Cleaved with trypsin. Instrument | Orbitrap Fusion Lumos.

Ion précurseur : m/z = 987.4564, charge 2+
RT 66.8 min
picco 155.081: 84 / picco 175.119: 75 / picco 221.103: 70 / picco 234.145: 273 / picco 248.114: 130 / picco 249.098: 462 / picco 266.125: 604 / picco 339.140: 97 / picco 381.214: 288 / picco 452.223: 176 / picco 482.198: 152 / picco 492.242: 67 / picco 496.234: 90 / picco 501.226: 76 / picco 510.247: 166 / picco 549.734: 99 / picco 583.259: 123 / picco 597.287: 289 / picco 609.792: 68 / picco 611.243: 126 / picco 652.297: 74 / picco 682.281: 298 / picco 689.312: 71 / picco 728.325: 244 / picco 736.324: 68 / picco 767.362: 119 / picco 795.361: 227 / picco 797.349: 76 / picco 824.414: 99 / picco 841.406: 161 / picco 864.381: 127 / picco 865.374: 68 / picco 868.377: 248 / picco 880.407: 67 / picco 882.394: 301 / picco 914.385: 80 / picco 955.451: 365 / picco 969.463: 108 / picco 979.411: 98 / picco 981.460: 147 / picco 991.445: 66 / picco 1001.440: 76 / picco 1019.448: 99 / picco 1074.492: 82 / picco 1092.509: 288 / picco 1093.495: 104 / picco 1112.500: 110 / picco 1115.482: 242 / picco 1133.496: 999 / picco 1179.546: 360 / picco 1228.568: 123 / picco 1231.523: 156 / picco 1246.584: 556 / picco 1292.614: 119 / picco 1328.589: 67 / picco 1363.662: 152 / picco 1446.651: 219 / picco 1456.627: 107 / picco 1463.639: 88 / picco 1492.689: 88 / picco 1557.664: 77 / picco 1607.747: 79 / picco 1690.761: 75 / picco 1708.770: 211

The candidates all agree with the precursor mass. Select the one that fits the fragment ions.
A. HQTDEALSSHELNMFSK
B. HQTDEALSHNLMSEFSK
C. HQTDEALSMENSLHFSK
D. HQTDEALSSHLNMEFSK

The answer is HQTDEALSHNLMSEFSK, option B.

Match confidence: 99%
Peak annotations:
y_2+ 234.145
y_3+ 381.214
y_4+ 510.247
y_5+ 597.287
y_6+ 728.325
y_7+ 841.406
y_8+ 955.451
y_9+ 1092.509
y_10+ 1179.546
y_11+ 1292.614
y_12+ 1363.662
y_13+ 1492.689
y_14+ 1607.747
y_15+ 1708.770
b_2+ 266.125
b_4+ 482.198
b_5+ 611.243
b_6+ 682.281
b_7+ 795.361
b_8+ 882.394
b_9+ 1019.448
b_10+ 1133.496
b_11+ 1246.584
b_12++ 689.312
b_14++ 797.349
b_16++ 914.385
y_4-H2O+ 492.242
y_9-H2O+ 1074.492
y_15-H2O+ 1690.761
b_2-H2O+ 248.114
b_2-NH3+ 249.098
b_8-H2O+ 864.381
b_8-NH3+ 865.374
b_9-H2O+ 1001.440
b_9-H2O++ 501.226
b_10-H2O+ 1115.482
b_11-H2O+ 1228.568
b_13-H2O+ 1446.651
a_7+ 767.362
SHN internal 339.140
LSHN internal 452.223
HNLM internal 496.234